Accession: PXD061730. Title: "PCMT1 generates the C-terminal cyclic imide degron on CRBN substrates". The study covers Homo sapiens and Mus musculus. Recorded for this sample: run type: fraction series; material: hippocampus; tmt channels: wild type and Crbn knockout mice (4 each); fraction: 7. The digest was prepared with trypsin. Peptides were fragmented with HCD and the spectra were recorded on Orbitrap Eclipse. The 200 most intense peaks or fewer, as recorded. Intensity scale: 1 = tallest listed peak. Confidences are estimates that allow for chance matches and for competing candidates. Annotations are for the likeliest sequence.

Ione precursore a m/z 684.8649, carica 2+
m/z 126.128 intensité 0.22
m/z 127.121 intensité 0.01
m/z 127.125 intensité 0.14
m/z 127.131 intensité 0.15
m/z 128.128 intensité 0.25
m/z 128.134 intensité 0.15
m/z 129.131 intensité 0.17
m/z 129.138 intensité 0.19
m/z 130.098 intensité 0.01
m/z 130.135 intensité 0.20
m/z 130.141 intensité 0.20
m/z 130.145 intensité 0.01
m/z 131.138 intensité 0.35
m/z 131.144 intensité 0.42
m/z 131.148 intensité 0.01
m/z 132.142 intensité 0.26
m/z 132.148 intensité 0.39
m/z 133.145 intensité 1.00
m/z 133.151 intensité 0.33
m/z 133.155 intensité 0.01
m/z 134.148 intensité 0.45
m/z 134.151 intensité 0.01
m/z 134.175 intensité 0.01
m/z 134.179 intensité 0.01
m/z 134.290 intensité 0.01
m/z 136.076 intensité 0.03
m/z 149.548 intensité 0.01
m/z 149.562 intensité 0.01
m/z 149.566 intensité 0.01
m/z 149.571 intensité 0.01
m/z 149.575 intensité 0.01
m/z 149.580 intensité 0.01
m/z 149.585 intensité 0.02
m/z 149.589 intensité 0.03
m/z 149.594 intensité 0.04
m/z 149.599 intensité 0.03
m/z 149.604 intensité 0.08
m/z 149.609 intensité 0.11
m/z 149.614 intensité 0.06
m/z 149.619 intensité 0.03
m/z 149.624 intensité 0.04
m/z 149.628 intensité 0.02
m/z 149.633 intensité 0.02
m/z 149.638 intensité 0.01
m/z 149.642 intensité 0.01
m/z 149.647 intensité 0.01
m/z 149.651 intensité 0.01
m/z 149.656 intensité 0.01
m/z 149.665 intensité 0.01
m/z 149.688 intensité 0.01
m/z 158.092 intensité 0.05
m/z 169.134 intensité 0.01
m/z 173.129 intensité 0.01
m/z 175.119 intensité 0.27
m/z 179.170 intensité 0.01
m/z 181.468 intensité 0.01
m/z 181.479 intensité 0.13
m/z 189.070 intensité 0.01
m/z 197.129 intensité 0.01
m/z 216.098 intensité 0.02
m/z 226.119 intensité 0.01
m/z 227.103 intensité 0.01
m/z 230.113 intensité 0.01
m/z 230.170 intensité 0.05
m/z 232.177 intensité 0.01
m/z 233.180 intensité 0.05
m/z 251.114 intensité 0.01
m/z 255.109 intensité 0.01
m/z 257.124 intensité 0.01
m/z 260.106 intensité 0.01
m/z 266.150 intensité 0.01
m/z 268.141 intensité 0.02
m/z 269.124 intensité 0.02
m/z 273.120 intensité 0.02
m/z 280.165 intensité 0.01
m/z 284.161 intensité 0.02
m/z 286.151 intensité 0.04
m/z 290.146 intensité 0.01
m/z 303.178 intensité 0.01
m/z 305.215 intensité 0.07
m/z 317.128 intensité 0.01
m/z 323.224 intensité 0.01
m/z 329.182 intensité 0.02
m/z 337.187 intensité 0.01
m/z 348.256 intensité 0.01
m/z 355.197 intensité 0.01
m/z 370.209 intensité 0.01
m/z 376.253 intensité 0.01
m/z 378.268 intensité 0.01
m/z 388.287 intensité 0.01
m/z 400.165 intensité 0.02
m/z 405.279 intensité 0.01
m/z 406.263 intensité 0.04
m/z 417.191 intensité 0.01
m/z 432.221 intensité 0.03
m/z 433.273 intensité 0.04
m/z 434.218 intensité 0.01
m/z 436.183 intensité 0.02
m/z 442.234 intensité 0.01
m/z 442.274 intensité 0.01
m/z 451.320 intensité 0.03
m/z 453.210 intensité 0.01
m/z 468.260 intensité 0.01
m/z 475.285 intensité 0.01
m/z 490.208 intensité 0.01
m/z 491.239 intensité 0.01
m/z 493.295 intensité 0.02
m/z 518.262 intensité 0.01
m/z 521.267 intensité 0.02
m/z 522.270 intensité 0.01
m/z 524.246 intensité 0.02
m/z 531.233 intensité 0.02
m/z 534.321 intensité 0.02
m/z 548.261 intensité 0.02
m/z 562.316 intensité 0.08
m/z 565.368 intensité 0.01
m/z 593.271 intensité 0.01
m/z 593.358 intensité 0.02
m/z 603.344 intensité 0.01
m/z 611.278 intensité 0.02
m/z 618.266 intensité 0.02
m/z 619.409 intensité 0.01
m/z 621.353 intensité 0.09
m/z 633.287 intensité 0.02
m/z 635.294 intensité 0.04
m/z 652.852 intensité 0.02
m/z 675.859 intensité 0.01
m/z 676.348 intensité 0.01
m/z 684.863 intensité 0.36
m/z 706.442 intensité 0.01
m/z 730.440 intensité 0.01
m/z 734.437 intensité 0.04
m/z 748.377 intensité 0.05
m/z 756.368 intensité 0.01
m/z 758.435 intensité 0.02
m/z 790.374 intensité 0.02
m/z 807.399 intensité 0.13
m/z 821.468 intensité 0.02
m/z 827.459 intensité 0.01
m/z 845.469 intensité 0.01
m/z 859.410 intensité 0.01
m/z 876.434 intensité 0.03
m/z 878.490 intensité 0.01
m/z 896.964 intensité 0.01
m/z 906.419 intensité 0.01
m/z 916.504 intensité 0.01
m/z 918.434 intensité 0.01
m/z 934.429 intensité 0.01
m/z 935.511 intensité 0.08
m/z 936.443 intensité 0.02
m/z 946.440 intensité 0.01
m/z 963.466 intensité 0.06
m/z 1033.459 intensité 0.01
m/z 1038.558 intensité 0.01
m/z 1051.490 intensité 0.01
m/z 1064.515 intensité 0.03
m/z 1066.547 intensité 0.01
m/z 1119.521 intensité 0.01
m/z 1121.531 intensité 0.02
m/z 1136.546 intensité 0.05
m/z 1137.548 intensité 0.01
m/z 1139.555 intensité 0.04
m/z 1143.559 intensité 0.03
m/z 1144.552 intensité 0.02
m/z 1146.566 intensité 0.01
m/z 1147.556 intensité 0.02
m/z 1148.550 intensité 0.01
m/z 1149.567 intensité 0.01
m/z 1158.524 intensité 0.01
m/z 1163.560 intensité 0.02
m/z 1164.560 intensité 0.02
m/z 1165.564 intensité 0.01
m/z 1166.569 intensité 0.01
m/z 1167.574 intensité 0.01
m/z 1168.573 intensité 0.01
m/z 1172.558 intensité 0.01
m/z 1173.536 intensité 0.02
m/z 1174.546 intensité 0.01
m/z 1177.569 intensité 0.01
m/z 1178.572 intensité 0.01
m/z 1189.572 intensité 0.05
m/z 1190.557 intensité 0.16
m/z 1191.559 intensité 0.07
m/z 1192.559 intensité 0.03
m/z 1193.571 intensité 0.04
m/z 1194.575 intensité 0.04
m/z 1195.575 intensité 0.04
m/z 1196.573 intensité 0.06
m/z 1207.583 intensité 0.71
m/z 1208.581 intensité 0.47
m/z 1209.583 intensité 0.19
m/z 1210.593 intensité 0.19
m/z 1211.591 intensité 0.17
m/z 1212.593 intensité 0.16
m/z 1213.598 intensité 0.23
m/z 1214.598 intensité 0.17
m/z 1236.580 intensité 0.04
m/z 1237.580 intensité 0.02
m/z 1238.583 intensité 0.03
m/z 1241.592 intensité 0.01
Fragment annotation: 126.128 reporter, 127.121 reporter, 127.125 reporter, 127.131 reporter, 128.128 reporter, 128.134 reporter, 129.131 reporter, 129.138 reporter, 130.135 reporter, 130.141 reporter, 130.145 reporter, 131.138 reporter, 131.144 reporter, 131.148 reporter, 132.142 reporter, 132.148 reporter, 133.145 reporter, 133.151 reporter, 133.155 reporter, 134.148 reporter, 134.151 reporter, 158.092 y1-NH3, 175.119 y1, 286.151 y2-NH3, 303.178 y2, 305.215 whole tag, 317.128 int(GMQ), 329.182 int(SQL), 378.268 a1, 406.263 b1, 417.191 y3-NH3, 434.218 y3, 475.285 b2-H2O, 491.239 y4, 493.295 b2, 531.233 y5-NH3, 548.261 y5, 593.358 a3, 603.344 b3-H2O, 618.266 y6-NH3, 621.353 b3, 635.294 y6, 675.859 prec-H2O²⁺, 676.348 prec-NH3²⁺, 684.863 prec²⁺, 706.442 a4, 734.437 b4, 748.377 y7, 821.468 b5, 859.410 y8-NH3, 876.434 y8, 878.490 b6, 935.511 b7, 946.440 y9-NH3, 963.466 y9, 1038.558 a8, 1066.547 b8
Peptide: (tmtpro)-TSQLSGGMQR (99%)
PTMs: a TMTpro tag on the N-terminus
Calculated mass: 1367.7152 Da
Precursor mass error: +0.0 ppm
Intensity explained: 55%
Bonds covered: 9 of 9
Neutral mass: 1367.715 Da
Order not shown by the fragments: none